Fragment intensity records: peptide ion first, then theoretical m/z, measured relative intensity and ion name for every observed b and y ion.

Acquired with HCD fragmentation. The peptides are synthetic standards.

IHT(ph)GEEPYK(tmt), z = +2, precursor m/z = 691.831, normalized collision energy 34
[251.1503, 100] [b2];
[376.2757, 31] [y1];
[432.1643, 9] [b3];
[539.3391, 9] [y2];
[618.2283, 11] [b5];
[635.2894, 37] [y8++];
[636.3918, 94] [y3];
[747.2709, 12] [b6];
[765.4344, 32] [y4];
[951.4985, 39] [y6]

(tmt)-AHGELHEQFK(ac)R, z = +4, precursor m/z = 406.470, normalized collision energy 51
[175.1190, 56] [y1];
[219.6367, 96] [b2++];
[248.1475, 28] [b3++];
[301.2073, 100] [b1];
[312.6688, 22] [b4++];
[345.2245, 19] [y2];
[369.2108, 2] [b5++];
[438.2662, 22] [b2];
[492.2929, 12] [y3];
[495.2877, 28] [b3];
[502.2616, 1] [b7++];
[620.3515, 5] [y4];
[624.3303, 39] [b4];
[737.4144, 6] [b5];
[749.3940, 6] [y5];
[886.4530, 1] [y6]

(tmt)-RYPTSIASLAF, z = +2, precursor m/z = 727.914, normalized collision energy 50
[166.0863, 97] [y1];
[237.1234, 20] [y2];
[386.2713, 63] [b1];
[417.7372, 100] [b5++];
[474.2792, 41] [b6++];
[509.7978, 24] [b7++];
[549.3347, 10] [b2];
[553.3138, 5] [b8++];
[747.4351, 6] [b4];
[834.4671, 28] [b5];
[947.5512, 9] [b6];
[1018.5883, 5] [b7];
[1105.6204, 2] [b8]

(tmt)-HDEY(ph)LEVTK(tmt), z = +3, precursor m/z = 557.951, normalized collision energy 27
[239.1653, 4] [y2++];
[288.6996, 6] [y3++];
[306.1530, 3] [b3++];
[353.2209, 1] [y4++];
[376.2757, 25] [y1];
[427.6678, 60] [b4++];
[477.3234, 79] [y2];
[482.2561, 2] [b2];
[484.2098, 36] [b5++];
[548.7311, 100] [b6++];
[576.3918, 37] [y3];
[598.2653, 10] [b7++];
[611.2986, 6] [b3];
[648.7892, 4] [b8++];
[705.4344, 15] [y4];
[818.5185, 2] [y5];
[854.3283, 12] [b4];
[967.4124, 7] [b5];
[1096.4550, 14] [b6]

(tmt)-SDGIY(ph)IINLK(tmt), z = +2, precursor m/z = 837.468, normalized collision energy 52
[317.2022, 29] [b1];
[376.2757, 29] [y1];
[432.2292, 100] [b2];
[489.2506, 72] [b3];
[489.3598, 9] [y2];
[602.3347, 48] [b4];
[603.4027, 4] [y3];
[716.4868, 2] [y4];
[845.3644, 12] [b5];
[958.4484, 1] [b6]

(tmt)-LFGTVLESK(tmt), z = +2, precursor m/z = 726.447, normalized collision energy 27
[343.2543, 100] [b1];
[376.2757, 18] [y1];
[463.3078, 78] [y2];
[490.3227, 41] [b2];
[547.3442, 10] [b3];
[555.3239, 4] [y8++];
[592.3503, 29] [y3];
[648.3918, 24] [b4];
[705.4344, 38] [y4];
[747.4603, 25] [b5];
[804.5028, 10] [y5];
[860.5443, 13] [b6];
[905.5505, 5] [y6];
[962.5720, 17] [y7];
[989.5869, 19] [b7];
[1109.6404, 28] [y8]

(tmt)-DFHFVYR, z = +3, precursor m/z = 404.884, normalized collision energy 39
[175.1190, 32] [y1];
[315.1659, 8] [b3++];
[338.1823, 19] [y2];
[345.1971, 100] [b1];
[361.1927, 7] [y5++];
[388.7001, 1] [b4++];
[437.2507, 31] [y3];
[492.2656, 52] [b2];
[584.3191, 40] [y4];
[629.3245, 9] [b3];
[721.3780, 2] [y5]

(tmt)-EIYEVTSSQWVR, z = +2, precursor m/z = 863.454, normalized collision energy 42
[175.1190, 55] [y1];
[274.1874, 8] [y2];
[359.2128, 100] [b1];
[460.2667, 9] [y3];
[472.2969, 38] [b2];
[588.3253, 5] [y4];
[635.3602, 23] [b3];
[675.3573, 8] [y5];
[762.3893, 7] [y6];
[764.4028, 57] [b4];
[962.5054, 12] [y8];
[964.5189, 10] [b6];
[1091.5480, 7] [y9];
[1254.6113, 9] [y10];
[1367.6954, 6] [y11]

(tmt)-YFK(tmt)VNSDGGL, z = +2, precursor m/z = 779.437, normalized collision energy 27
[393.2336, 6] [b1];
[540.3019, 2] [b2];
[555.8392, 6] [b5++];
[562.2467, 1] [y6];
[599.3552, 6] [b6++];
[656.8687, 100] [b7++];
[685.3795, 9] [b8++];
[713.8902, 11] [b9++];
[897.5599, 1] [b3];
[996.6282, 1] [b4];
[1018.5731, 1] [y8];
[1165.6415, 2] [y9]